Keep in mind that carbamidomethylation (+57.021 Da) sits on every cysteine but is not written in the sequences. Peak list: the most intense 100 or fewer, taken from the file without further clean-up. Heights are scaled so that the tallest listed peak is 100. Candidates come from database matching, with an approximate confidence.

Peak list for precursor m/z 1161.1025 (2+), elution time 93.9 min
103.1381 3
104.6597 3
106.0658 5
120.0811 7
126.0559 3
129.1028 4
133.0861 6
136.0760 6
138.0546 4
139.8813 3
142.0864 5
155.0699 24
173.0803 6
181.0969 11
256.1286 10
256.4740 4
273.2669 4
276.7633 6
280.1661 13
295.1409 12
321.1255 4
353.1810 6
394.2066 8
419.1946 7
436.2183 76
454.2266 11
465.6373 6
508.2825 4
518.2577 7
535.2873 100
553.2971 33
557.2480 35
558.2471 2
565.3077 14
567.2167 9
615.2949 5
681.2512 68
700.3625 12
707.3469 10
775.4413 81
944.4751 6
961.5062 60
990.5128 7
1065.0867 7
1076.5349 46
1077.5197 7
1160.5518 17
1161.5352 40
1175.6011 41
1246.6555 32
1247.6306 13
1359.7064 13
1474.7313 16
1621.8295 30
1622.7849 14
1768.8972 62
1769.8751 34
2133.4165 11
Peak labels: y4 at 508.2825 | y5 +G at 565.3077 | y7 +PL at 775.4413 | y9 +GE at 961.5062 | y10 +D at 1076.5349 | y11 +V at 1175.6011 | y12 +A at 1246.6555 | y13 +I at 1359.7064 | y14 +D at 1474.7313 | y15 +F at 1621.8295 | y16 +F at 1768.8972 | b1 +(+42.01)-V at 142.0864 | b2 +N at 256.1286 | b3 +P at 353.1810 | b4 +T at 454.2266 | b5 +V at 553.2971 | b6 +F at 700.3625 | y9-NH3 at 944.4751 | b4-H2O at 436.2183 | b5-H2O at 535.2873 | internal-FF at 295.1409 | F immonium at 120.0811
Sequence: (+42.01)-VNPTVFFDIAVDGEPLGRVSF
Confidence in the match: 90%
Runners-up: n/a
Modifications: acetylation on the N-terminus
Calculated mass: 2320.1739 Da
Matched intensity: 62%
Cleavages seen: 15 of 20
Neutral mass: 2320.190 Da

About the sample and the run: Organism(s): Homo sapiens. Recorded for this sample: material: jejunum biopsy tissue; extract: peptides, guanidine HCl homogenate, acetonitrile precipitation, HLB solid phase extraction, reduced and alkylated. Enzyme: none (no digestion step). Acquisition was done on Q Exactive.